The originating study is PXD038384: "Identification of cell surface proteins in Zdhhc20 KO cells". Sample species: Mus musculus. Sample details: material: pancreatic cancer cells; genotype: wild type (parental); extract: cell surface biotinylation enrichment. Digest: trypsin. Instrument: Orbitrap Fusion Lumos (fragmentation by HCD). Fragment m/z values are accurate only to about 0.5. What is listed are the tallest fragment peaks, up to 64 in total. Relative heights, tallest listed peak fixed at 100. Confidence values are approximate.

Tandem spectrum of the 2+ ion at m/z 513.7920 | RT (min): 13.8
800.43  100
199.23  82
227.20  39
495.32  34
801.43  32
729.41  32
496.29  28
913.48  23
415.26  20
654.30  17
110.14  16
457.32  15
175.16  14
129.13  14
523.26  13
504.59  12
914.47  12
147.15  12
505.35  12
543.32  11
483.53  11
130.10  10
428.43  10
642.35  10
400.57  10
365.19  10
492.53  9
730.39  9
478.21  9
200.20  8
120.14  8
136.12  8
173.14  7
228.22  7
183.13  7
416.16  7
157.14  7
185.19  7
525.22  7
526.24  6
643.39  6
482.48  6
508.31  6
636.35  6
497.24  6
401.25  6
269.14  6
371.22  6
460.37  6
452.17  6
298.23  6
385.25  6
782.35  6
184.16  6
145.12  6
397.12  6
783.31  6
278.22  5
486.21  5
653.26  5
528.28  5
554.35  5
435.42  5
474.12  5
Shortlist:
#1 ILASVQHMK [99%]
Modifications: none | Molecular formula: C45H79N13O12S | Calculated mass: 1025.5692 Da | Explained intensity: 55% | Organism: Mus musculus | Precursor neutral mass: 1025.569 Da
Ion assignments: y_7 = 800.43 | a_2 = 199.23 | b_2 = 227.20 | y_7 isotope = 801.43 | y_6 = 729.41 | y_8 = 913.48 | y_3 = 415.26 | imm H = 110.14 | y_8^2+ = 457.32 | y_1-H2O = 129.13 | y_8 isotope = 914.47 | y_1 = 147.15 | y_4 = 543.32 | y_5 = 642.35 | y_6^2+ = 365.19 | y_6 isotope = 730.39 | y_3 isotope = 416.16 | b_3 = 298.23 | b_4 = 385.25 | y_7-H2O = 782.35 | y_2 = 278.22